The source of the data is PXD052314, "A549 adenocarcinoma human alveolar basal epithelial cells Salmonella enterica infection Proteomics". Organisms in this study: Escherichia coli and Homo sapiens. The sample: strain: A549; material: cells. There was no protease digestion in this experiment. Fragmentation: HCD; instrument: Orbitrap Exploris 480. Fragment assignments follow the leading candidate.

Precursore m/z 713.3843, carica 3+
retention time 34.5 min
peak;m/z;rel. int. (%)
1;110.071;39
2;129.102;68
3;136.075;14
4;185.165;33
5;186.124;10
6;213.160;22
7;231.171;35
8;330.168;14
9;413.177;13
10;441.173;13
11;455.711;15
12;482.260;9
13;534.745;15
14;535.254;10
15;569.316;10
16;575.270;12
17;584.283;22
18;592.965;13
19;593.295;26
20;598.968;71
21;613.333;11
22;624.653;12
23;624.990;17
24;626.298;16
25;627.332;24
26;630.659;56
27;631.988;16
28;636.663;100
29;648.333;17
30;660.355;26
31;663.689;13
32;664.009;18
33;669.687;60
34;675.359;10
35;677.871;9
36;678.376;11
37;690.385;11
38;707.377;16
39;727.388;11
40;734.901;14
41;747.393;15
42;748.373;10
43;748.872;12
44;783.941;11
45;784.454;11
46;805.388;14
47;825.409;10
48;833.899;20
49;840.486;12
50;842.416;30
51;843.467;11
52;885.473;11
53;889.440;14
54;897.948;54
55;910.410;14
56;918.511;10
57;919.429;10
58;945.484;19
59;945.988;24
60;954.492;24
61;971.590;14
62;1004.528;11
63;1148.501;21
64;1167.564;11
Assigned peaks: y2 +VI at 231.171; y9 at 971.590; b4 at 441.173; b6 +GK at 626.298; b8 +FH at 910.410; b8++ at 455.711; b10++ +GT at 534.745; b11 +V at 1167.564; b11++ at 584.283; b12++ +K at 648.333; b14++ +AE at 748.373; b15++ +N at 805.388; b16++ +G at 833.899; b17++ +K at 897.948; b18++ +L at 954.492; y2-H2O at 213.160; y16-H2O++ at 840.486; b11-H2O++ at 575.270; b17-NH3++ at 889.440; b18-H2O++ at 945.484; b18-NH3++ at 945.988; a4 at 413.177; precursor-H2O+++ at 707.377; H immonium at 110.071; b14++ iso1 at 748.872
Proposed peptide: DSTHGKFHGTVKAENGKLVI
Confidence: firm
Lower-ranked matches: n/a
Modified residues: none
Elemental formula: C94H152N28O29
Mass error: +1.4 ppm
Explained intensity: 36%
Bonds covered: 11 of 19
Protein: Glyceraldehyde-3-phosphate dehydrogenase (GAPDH, P04406)
Protein's organism: Homo sapiens
Order not fixed by the main ion series: D1-H4, G5-K6, F7-H8, G9-T10, A13-E14, V19-I20